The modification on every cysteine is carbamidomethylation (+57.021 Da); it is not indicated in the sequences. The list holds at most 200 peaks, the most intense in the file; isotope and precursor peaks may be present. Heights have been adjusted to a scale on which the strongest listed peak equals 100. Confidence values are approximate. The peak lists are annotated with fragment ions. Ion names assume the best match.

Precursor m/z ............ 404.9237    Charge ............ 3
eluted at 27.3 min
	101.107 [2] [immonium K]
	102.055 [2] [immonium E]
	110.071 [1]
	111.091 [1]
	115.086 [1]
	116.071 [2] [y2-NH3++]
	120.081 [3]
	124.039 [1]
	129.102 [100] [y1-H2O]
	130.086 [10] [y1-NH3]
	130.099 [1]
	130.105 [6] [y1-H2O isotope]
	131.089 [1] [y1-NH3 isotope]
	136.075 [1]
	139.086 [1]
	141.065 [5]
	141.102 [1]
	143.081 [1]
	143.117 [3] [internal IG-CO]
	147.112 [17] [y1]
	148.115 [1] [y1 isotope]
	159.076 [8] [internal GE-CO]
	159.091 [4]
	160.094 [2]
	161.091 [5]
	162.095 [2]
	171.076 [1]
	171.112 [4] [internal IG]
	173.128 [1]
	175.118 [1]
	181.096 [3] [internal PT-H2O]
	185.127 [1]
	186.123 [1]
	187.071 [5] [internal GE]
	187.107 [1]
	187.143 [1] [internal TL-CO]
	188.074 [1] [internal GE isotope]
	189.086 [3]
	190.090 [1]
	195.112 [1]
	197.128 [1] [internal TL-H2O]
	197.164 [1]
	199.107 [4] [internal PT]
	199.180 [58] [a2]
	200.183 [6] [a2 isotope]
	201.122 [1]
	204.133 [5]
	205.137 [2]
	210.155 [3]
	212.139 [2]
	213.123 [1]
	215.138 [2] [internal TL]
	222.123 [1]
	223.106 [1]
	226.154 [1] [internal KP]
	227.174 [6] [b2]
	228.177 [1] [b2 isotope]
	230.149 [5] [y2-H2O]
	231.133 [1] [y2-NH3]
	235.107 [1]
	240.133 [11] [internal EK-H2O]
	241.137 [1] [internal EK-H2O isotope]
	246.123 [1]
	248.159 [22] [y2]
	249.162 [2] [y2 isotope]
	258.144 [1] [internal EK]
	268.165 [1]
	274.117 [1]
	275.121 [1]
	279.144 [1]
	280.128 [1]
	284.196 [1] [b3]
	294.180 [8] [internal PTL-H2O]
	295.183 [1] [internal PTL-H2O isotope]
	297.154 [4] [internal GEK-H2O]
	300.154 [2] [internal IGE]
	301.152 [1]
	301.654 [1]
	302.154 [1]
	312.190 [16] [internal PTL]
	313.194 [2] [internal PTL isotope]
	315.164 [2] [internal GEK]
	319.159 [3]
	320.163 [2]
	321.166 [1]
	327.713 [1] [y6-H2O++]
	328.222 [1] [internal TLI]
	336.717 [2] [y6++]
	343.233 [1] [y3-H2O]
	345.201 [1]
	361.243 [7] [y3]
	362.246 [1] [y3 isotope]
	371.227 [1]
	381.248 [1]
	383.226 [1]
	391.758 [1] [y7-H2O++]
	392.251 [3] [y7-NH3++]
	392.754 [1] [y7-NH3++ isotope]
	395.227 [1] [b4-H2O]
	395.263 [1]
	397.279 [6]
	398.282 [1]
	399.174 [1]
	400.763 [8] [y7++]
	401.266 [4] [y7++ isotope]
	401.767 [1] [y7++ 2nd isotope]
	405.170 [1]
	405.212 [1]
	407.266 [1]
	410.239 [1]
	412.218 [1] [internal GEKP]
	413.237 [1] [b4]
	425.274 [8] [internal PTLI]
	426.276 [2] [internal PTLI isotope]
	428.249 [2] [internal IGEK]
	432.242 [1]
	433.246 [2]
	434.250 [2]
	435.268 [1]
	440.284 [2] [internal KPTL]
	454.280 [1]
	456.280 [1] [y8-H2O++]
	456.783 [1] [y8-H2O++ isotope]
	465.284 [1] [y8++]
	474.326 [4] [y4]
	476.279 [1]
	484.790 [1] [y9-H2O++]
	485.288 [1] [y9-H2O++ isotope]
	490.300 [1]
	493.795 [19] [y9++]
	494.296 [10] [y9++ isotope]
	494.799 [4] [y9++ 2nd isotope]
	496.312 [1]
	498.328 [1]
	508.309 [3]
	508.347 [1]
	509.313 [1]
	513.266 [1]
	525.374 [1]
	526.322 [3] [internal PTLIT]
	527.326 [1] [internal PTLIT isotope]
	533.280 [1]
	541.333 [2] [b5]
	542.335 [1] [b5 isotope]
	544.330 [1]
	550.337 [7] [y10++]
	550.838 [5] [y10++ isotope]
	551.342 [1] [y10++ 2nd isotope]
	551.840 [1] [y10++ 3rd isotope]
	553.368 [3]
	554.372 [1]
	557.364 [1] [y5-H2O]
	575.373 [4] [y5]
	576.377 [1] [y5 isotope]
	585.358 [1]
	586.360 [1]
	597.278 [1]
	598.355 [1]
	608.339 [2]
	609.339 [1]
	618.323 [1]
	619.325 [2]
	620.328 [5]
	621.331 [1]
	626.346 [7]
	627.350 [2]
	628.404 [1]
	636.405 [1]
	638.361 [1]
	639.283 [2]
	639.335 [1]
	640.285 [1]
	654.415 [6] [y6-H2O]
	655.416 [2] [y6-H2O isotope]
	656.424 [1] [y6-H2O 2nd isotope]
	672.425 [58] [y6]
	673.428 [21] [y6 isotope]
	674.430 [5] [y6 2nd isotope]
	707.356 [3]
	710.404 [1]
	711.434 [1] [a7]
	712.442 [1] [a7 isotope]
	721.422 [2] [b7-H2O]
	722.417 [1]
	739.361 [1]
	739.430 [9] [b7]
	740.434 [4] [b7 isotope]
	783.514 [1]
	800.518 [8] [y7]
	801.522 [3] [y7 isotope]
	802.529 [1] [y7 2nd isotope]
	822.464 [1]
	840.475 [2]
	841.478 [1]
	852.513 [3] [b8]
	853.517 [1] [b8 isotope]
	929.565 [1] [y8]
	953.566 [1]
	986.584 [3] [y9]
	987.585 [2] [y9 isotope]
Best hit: LIGEKPTLITK (almost certain)
Molecular formula: C56H101N13O16; Theoretical neutral mass: 1211.7489 Da; Backbone bonds with an ion: 10 of 10; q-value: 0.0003; From protein: Tauropine dehydrogenase-like (LOC116289858, A0A6P8H880); Order not fixed by the main ion series: none

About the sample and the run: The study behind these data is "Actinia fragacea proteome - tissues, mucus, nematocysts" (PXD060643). Taxon: Actinia fragacea. Protease used: trypsin. Analysis was carried out on Q Exactive HF.